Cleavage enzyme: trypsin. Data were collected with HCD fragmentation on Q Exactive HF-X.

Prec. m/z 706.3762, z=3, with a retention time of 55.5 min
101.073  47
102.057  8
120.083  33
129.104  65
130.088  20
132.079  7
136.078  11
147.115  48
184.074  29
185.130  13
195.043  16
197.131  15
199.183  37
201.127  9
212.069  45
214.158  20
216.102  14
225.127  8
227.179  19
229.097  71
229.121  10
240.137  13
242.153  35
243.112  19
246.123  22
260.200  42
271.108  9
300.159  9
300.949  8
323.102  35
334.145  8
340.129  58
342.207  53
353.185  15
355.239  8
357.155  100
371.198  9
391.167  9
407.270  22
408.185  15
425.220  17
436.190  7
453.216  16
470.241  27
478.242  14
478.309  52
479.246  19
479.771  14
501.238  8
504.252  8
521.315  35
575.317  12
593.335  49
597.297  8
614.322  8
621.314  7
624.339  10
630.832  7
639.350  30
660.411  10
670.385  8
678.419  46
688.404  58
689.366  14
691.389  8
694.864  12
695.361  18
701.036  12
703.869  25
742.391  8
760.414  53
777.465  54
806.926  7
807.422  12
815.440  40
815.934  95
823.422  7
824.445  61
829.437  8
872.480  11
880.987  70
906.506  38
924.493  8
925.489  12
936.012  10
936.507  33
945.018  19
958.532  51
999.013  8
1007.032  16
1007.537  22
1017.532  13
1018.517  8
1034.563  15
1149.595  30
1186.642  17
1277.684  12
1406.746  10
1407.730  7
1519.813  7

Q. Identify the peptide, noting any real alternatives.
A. NNQIQLEKDQEALDAFLK [secure]

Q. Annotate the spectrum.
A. 147.115 y1 +K, 260.200 y2 +L, 407.270 y3 +F, 478.309 y4 +A, 593.335 y5 +D, 777.465 y7 +AL, 906.506 y8 +E, 1034.563 y9 +Q, 1149.595 y10 +D, 1277.684 y11 +K, 639.350 y11++, 1406.746 y12 +E, 703.869 y12++, 1519.813 y13 +L, 760.414 y13++, 824.445 y14++ +Q, 880.987 y15++ +I, 945.018 y16++ +Q, 229.097 b2 +NN, 357.155 b3 +Q, 470.241 b4 +I, 129.104 y1-H2O, 130.088 y1-NH3, 1017.532 y9-NH3, 630.832 y11-NH3++, 694.864 y12-H2O++, 695.361 y12-NH3++, 815.440 y14-H2O++, 815.934 y14-NH3++, 872.480 y15-NH3++, 936.012 y16-H2O++, 936.507 y16-NH3++, 212.069 b2-NH3, 340.129 b3-NH3, 453.216 b4-NH3, 185.130 internal AL, 201.127 internal LD-CO, 214.158 internal QI-CO, 229.121 internal LD, 242.153 internal QI, 243.112 internal NQ, 300.159 internal ALD, 334.145 internal DAF, 353.185 internal QLE-H2O, 355.239 internal IQL, 371.198 internal QLE, 501.238 internal EKDQ, 101.073 immonium Q, 102.057 immonium E, 120.083 immonium F

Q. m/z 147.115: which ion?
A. m/z 147.115 is assigned as y1, that is, the last residue (K), charge 1+.

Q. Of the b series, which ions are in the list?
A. b2, b3 and b4.

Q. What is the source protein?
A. Ribonucleoside-diphosphate reductase (nrdE, A0AB35FZK5, Leuconostoc gelidum), residues 25 to 42; number of other genes with the same peptide: 1.